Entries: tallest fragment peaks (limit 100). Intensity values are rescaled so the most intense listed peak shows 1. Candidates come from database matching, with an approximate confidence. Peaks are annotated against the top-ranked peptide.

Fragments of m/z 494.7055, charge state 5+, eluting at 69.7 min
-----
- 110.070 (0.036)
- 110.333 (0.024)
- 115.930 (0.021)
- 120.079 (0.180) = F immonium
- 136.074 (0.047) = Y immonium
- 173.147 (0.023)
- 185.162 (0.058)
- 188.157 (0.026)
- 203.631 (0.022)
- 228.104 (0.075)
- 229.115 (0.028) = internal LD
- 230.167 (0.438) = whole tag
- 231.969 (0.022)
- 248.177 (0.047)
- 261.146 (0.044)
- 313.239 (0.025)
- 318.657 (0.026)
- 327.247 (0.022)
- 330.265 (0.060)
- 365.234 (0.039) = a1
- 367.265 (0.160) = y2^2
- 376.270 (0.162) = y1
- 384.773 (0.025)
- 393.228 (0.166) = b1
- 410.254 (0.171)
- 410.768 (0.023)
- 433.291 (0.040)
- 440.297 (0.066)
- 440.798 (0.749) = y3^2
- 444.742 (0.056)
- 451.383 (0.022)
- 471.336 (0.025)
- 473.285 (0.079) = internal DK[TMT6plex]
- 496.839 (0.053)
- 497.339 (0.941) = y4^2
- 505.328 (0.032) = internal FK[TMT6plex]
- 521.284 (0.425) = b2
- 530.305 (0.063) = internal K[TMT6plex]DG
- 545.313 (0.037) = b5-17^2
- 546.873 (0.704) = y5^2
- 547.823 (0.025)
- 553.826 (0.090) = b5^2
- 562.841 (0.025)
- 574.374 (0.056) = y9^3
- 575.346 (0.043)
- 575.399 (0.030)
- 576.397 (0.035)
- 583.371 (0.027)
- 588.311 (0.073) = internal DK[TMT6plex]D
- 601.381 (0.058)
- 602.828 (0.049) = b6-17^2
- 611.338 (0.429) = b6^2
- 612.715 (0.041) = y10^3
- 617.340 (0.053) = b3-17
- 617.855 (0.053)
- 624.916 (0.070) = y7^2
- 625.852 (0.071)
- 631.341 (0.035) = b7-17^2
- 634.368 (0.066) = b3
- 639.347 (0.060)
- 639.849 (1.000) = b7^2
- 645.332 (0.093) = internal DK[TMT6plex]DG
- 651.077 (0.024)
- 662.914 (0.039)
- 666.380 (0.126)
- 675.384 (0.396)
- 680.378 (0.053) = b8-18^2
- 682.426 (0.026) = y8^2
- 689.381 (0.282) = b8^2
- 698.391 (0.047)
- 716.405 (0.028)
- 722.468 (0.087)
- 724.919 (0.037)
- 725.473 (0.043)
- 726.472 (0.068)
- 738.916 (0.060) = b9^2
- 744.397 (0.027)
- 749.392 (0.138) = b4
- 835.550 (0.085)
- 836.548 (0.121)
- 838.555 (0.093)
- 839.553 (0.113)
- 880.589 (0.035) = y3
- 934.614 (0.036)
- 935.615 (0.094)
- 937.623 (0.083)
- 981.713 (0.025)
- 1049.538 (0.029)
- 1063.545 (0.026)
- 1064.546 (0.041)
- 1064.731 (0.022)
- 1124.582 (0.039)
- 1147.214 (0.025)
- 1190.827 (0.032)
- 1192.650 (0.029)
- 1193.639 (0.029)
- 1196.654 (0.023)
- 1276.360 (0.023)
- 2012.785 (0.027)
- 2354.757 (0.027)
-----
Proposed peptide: [TMT6plex]-YQLDK[TMT6plex]DGVVLFK[TMT6plex]K[TMT6plex] (0.99)
Modifications: a TMT 6/10/11-plex tag on the N-terminus, a TMT 6/10/11-plex tag on K5, a TMT 6/10/11-plex tag on K12 and a TMT 6/10/11-plex tag on K13
Precursor mass error: -10.8 ppm
Matched intensity: 67%
Bonds covered: 12 of 12
From protein: Protein disulfide-isomerase (P4hb, P09103)
Taxon: Mus musculus
Measured neutral mass: 2468.491 Da

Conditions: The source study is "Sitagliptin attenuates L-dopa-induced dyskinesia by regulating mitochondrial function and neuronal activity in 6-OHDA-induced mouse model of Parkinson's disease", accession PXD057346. The sample was obtained from Mus musculus. Cleavage enzyme: trypsin. Instrument: Orbitrap Exploris 240 (fragmentation by HCD).